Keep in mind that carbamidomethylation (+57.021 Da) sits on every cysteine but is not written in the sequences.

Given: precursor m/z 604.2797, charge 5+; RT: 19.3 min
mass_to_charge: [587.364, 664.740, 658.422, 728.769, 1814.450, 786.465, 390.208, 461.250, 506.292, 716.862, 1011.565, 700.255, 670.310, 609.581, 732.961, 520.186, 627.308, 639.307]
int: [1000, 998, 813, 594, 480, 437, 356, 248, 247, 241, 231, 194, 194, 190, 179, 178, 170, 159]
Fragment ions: 587.364: y5; 786.465: y7 +QA; 1011.565: y9 +PQ; 506.292: y9++; 520.186: b8++; 664.740: b11++ +SSD; 700.255: b12++ +A; 728.769: b13++ +G
Top hit: (+42.01)-SDDEHHFESSDAGASKTYPQQAGNIRK [90%]
Modifications: acetylation on the N-terminus | Calculated monoisotopic mass: 3016.3547 Da | Intensity explained: 56% | Protein: Eukaryotic translation initiation factor 5A-3 (ELF5A-3, Q9C505) | Protein's organism: Arabidopsis thaliana | Measured neutral mass: 3016.362 Da | Stretches of unproven order: S1-E8, S9-D11, A14-Y18, P19-Q20, Q21-A22, G23-K27

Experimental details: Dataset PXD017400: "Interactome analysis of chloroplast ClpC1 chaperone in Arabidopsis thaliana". Material from Arabidopsis thaliana was analysed. Conditions of this sample: material: rosette leaf, StrepTactin affinity eluate. Enzyme: trypsin. Analysis was carried out on Q Exactive.